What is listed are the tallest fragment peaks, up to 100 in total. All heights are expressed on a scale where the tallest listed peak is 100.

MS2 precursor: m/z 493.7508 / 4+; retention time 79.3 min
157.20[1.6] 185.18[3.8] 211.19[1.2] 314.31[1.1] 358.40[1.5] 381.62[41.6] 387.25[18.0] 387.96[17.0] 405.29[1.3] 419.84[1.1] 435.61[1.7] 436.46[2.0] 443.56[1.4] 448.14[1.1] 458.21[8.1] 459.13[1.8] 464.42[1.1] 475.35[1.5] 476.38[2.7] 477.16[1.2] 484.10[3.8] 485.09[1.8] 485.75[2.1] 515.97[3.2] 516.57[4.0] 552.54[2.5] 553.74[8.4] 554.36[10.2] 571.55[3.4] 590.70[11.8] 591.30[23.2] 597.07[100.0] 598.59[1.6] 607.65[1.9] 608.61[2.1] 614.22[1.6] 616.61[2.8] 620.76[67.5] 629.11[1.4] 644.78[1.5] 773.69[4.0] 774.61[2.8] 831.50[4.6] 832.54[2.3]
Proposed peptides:
#1 IAELC(+71.04)DDPKERDDILR 0.85
#2 other 0.15
Calculated monoisotopic mass: 1970.9731 Da | Share of listed intensity explained: 65% | Cleavages seen: 7 of 15 | Protein match: Vinculin (VCL, P18206) | Position in protein: 418-433 | Taxon: Homo sapiens | Neutral mass: 1970.974 Da
Fragment matches: 516.57 -> y4, 571.55 -> y9²⁺, 381.62 -> y9³⁺, 458.21 -> y11³⁺, 773.69 -> y12²⁺, 553.74 -> y13³⁺, 597.07 -> y14³⁺, 620.76 -> y15³⁺, 185.18 -> b2, 831.50 -> b7, 832.54 -> b7 isotope

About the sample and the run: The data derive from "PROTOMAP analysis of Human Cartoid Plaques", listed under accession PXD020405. The sample material stems from Homo sapiens. Recorded for this sample: material: carotid atherosclerotic plaque tissue; clinical group: carotid atherosclerosis; method: SDS-PAGE in-gel tryptic digest, label-free LC-MS/MS; fraction: gel band 4. The protease used was trypsin. The spectra were recorded with CID fragmentation. Low-resolution MS/MS; allow 0.5 m/z on fragment masses.